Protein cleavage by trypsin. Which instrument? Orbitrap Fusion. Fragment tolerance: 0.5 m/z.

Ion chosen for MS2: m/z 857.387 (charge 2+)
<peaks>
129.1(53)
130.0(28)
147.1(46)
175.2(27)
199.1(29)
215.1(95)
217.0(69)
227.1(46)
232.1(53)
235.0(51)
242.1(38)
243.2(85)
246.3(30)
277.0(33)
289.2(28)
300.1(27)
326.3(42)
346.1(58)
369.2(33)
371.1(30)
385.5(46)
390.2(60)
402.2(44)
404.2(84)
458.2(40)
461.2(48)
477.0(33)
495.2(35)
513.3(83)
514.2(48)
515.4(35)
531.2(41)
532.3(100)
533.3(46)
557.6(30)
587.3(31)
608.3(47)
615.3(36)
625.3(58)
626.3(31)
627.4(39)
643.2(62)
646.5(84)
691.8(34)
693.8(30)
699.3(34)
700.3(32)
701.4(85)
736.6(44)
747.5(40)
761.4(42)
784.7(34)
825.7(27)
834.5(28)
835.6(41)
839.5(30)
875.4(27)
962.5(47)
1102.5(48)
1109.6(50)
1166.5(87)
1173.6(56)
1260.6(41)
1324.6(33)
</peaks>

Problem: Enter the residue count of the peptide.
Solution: 16 residues long.

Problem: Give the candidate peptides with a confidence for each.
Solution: LEM(+15.99)SAGM(+15.99)SNDLESAVK
Confidence: 99%
Close rivals: -

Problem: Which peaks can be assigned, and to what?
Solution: 129.1 y(1)-H2O; 147.1 y(1); 215.1 a(2); 243.2 b(2); 246.3 y(2); 300.1 y(3)-NH3; 390.2 b(3); 404.2 y(4); 587.3 b(6)-H2O; 646.5 y(6); 736.6 y(14)++; 761.4 y(7); 839.5 b(8); 875.4 y(8); 962.5 y(9); 1109.6 y(10); 1166.5 y(11); 1324.6 y(13)

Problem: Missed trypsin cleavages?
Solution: No missed cleavages.

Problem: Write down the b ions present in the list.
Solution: b2, b3 and b8.

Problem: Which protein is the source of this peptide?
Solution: Pyridoxal phosphate homeostasis protein (MSMEG_4220, A0R009), residues 227 to 242 (shared; other genes: 1).